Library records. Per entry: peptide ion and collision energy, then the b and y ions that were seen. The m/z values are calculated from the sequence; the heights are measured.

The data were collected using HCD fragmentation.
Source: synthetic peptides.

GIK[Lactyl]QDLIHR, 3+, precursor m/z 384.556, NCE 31
156.593,"102" [y2²⁺]
171.113,"228" [b2]
175.119,"535" [y1]
186.118,"3" [b3²⁺]
213.135,"84" [y3²⁺]
250.147,"24" [b4²⁺]
269.677,"49" [y4²⁺]
307.661,"12" [b5²⁺]
312.178,"999" [y2]
327.190,"27" [y5²⁺]
364.203,"1" [b6²⁺]
371.229,"191" [b3]
391.219,"52" [y6²⁺]
425.262,"574" [y3]
491.277,"855" [y7²⁺]
499.287,"20" [b4]
538.346,"220" [y4]
547.819,"13" [y8²⁺]
614.314,"94" [b5]
653.373,"572" [y5]
727.398,"28" [b6]
781.432,"259" [y6]
840.483,"2" [b7]

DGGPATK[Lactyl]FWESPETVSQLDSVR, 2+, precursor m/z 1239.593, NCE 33
175.119,"535" [y1]
327.130,"145" [b4]
361.219,"603" [y3]
398.167,"196" [b5]
476.246,"145" [y4]
499.215,"138" [b6]
589.330,"96" [y5]
699.331,"142" [b7]
804.421,"385" [y7]
846.399,"107" [b8]
903.489,"84" [y8]
1004.537,"258" [y9]
1230.632,"999" [y11]
1317.664,"844" [y12]
1446.707,"486" [y13]
1632.786,"698" [y14]
1779.855,"501" [y15]

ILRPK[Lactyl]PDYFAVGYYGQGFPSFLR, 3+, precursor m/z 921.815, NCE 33
175.119,"392" [y1]
218.139,"27" [y3²⁺]
227.175,"27" [b2]
288.203,"69" [y2]
310.182,"31" [y5²⁺]
383.277,"101" [b3]
435.271,"41" [y3]
446.766,"39" [b7²⁺]
522.303,"57" [y4]
528.298,"218" [b8²⁺]
601.832,"217" [b9²⁺]
619.356,"720" [y5]
637.351,"222" [b10²⁺]
680.445,"116" [b5]
686.885,"49" [b11²⁺]
715.396,"43" [b12²⁺]
766.425,"160" [y6]
823.446,"497" [y7]
892.525,"352" [b7]
951.505,"160" [y8]
999.510,"37" [b17²⁺]
1008.526,"999" [y9]
1055.588,"338" [b8]
1171.589,"531" [y10]
1202.657,"188" [b9]
1273.694,"393" [b10]
1334.653,"168" [y11]
1372.762,"161" [b11]
1391.674,"500" [y12]
1429.784,"243" [b12]
1490.743,"105" [y13]
1561.780,"46" [y14]
1592.847,"74" [b13]

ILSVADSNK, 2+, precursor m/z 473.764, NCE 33
147.113,"55" [y1]
227.175,"245" [b2]
261.156,"103" [y2]
314.207,"43" [b3]
348.188,"207" [y3]
463.215,"135" [y4]
534.252,"292" [y5]
633.320,"130" [y6]
720.352,"999" [y7]
833.436,"221" [y8]

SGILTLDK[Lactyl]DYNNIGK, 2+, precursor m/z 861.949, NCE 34
147.113,"108" [y1]
204.134,"68" [y2]
258.145,"176" [b3]
317.218,"21" [y3]
431.261,"25" [y4]
472.277,"19" [b5]
708.367,"22" [y6]
788.896,"999" [b14²⁺]
1023.511,"22" [y8]
1138.537,"29" [y9]
1178.594,"18" [b10]
1251.622,"39" [y10]

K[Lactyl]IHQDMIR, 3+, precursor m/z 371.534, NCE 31
175.119,"740" [y1]
226.137,"220" [b3²⁺]
288.203,"538" [y2]
290.166,"202" [b4²⁺]
314.207,"62" [b2]
347.680,"195" [b5²⁺]
400.198,"999" [y6²⁺]
419.243,"330" [y3]
451.266,"353" [b3]
456.740,"399" [y7²⁺]
534.270,"444" [y4]
662.329,"361" [y5]
694.352,"87" [b5]
799.388,"61" [y6]
825.392,"25" [b6]
912.472,"15" [y7]